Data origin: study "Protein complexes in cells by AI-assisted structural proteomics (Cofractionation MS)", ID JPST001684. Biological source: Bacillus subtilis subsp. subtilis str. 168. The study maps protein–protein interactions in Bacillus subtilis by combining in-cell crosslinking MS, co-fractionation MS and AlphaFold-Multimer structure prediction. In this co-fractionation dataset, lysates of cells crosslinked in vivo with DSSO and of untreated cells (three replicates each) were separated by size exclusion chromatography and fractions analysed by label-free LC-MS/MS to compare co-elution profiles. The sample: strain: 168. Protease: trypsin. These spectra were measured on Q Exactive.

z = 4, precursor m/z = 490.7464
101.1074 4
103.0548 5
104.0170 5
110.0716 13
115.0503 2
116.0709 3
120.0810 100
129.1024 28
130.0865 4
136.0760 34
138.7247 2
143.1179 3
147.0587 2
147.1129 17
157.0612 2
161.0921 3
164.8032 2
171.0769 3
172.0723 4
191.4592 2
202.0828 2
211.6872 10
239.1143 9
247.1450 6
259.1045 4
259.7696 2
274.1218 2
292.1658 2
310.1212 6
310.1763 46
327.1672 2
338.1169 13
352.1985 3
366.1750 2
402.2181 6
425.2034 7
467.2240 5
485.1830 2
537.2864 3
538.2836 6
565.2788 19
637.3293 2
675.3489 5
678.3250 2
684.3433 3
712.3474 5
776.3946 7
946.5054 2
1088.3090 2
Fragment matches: 120.0810 -> immonium F, 310.1763 -> y_2, 136.0760 -> immonium Y, 129.1024 -> y_1-H2O, 565.2788 -> b_4, 147.1129 -> y_1, 338.1169 -> internal C[+71.0371]Y, 110.0716 -> immonium H, 239.1143 -> internal TH, 776.3946 -> y_6, 425.2034 -> y_3, 402.2181 -> b_3, 310.1212 -> internal C[+71.0371]Y-CO, 538.2836 -> y_4, 712.3474 -> b_5, 675.3489 -> y_5, 467.2240 -> internal THID, 172.0723 -> internal NG, 130.0865 -> y_1-NH3, 259.1045 -> internal SNG, 101.1074 -> a_1, 537.2864 -> a_4, 352.1985 -> internal ITH, 202.0828 -> internal SN, 946.5054 -> y_8, 274.1218 -> internal VC[+71.0371], 485.1830 -> internal C[+71.0371]YF, 292.1658 -> y_2-H2O, 366.1750 -> internal HID
Plausible peptides:
1. KVC[+71.0371]YFTSNGITHIDYK (90%)
Protein: Small ribosomal subunit protein bS18 (rpsR, P21475)
Residues: 14-29
Protein's organism: Bacillus subtilis